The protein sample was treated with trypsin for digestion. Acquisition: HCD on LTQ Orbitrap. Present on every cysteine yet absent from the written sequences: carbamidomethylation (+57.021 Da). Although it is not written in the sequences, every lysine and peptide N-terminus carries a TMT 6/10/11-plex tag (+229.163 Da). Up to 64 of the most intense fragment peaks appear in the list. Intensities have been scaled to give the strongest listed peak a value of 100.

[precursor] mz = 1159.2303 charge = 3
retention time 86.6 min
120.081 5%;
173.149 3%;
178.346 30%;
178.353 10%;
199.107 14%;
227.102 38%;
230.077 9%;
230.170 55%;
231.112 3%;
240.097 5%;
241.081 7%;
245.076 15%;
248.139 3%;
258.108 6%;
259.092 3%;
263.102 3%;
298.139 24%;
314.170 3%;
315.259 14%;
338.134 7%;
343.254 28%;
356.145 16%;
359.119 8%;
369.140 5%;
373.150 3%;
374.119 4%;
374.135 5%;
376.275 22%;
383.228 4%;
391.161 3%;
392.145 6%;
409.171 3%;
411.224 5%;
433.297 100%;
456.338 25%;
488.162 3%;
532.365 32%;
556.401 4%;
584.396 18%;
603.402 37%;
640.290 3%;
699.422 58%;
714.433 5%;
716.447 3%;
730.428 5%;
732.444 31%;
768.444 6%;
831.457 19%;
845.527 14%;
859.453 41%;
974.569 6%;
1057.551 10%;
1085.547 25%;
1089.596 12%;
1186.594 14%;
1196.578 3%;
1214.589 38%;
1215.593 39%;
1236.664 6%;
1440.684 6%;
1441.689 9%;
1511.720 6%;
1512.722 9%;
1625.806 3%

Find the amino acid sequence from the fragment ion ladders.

The neutral mass of the precursor (m/z 1159.2303, 3+) is 3474.669 Da.

For the y series, read from the C-terminus and start from water plus a proton (19.018):
y1 376.275: +357.257 = K(+229.16)
y2 433.297: +57.022 = G
y3 532.365: +99.068 = V
y4 603.402: +71.037 = A
y5 732.444: +129.042 = E
y6 845.527: +113.083 = L/I
y7 974.569: +129.042 = E
y8 1089.596: +115.027 = D
y9 1236.664: +147.068 = F
From the end of the y ladder to the whole peptide (MH+): 2239.01 = an unresolved gap

b ladder, starting at 1.007 for a proton, read from the N-terminus:
b1 343.254: +342.247 = L/I with the terminal +229.16
b2 456.338: +113.084 = L/I
b3 584.396: +128.058 = Q
b4 699.422: +115.026 = D
b5 859.453: +160.031 = C(+57.02)
b7 1085.547: +226.094 = a mass that would fit E + P
b8 1214.589: +129.042 = E
b10 1440.684: +226.095 = a mass that would fit E + P
b11 1511.720: +71.036 = A

The complement of y 1236.664 lies 728.30 from b 1511.720: an unresolved gap

From these steps alone: LLQDC{226.094}E{226.095}A{728.30}FDELEAVGK. Mass does not tell L from I, so L stands for either.

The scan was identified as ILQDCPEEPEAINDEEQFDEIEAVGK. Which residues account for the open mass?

226.094 = PE (calculated 226.095)
226.095 = PE (calculated 226.095)
728.30 = INDEEQ (calculated 728.298)
Total: 3474.675 Da calculated, 3474.669 Da from the precursor.

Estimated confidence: 99%
Peaks accounted for: F immonium (120.081); internal-PE-CO (199.107); internal-PE (227.102); internal-ND (230.077); tag ion (230.170); internal-EQ-H2O (240.097); internal-EE-H2O (241.081); internal-DE (245.076); internal-EQ (258.108); internal-EE (259.092); internal-FD (263.102); internal-PEA (298.139); internal-EAI (314.170); a1 (315.259); internal-PEE-H2O (338.134); b1 (343.254); internal-PEE (356.145); internal-NDE (359.119); internal-DEE (374.119); internal-FDE-H2O (374.135); y1 (376.275); internal-QFD (391.161); internal-FDE (392.145); internal-PEAI (411.224); y2 (433.297); b2 (456.338); internal-NDEE (488.162); y3 (532.365); a3 (556.401); b3 (584.396); y4 (603.402); internal-PEAIND (640.290); b4 (699.422); y5-H2O (714.433); y5 (732.444); a5 (831.457); y6 (845.527); b5 (859.453); y7 (974.569); a7 (1057.551); b7 (1085.547); y8 (1089.596); a8 (1186.594); b8-H2O (1196.578); b8 (1214.589); b8 13C (1215.593); y9 (1236.664); b10 (1440.684); b10 13C (1441.689); b11 (1511.720); b11 13C (1512.722)